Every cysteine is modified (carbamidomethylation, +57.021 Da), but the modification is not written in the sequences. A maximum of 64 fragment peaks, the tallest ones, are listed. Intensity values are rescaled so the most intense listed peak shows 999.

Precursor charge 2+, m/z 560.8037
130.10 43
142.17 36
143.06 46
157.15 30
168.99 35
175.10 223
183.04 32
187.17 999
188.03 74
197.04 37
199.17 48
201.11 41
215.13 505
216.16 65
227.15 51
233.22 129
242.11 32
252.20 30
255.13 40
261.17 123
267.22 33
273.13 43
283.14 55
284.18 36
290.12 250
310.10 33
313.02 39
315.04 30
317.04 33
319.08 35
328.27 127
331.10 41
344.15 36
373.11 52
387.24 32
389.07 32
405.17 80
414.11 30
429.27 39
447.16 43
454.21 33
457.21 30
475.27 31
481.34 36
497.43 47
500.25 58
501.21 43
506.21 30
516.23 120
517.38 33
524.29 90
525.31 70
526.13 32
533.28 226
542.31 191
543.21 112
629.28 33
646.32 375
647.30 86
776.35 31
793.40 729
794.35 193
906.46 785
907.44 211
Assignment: TLLFLQDDR
Conf.: 99%
Modifications: none
Calculated mass: 1119.5924 Da
Precursor error: +0.4 ppm
Cleavages seen: 7 of 8
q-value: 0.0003
Stretches of unproven order: T1-L2
Fragment assignments: [(157.15, "y1-H2O"), (175.10, "y1"), (187.17, "a2"), (197.04, "b2-H2O"), (215.13, "b2"), (273.13, "y2-NH3"), (290.12, "y2"), (328.27, "b3"), (387.24, "y3-H2O"), (405.17, "y3"), (457.21, "b4-H2O"), (475.27, "b4"), (516.23, "y4-NH3"), (517.38, "y4-NH3 13C"), (533.28, "y4"), (629.28, "y5-NH3"), (646.32, "y5"), (647.30, "y5 13C"), (776.35, "y6-NH3"), (793.40, "y6"), (794.35, "y6 13C"), (906.46, "y7"), (907.44, "y7 13C")]

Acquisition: Organism of origin: Solanum lycopersicum. Enzyme: trypsin. Spectra were acquired on Orbitrap Exploris 480. Fragments were measured at unit resolution, so match them within 0.5 m/z.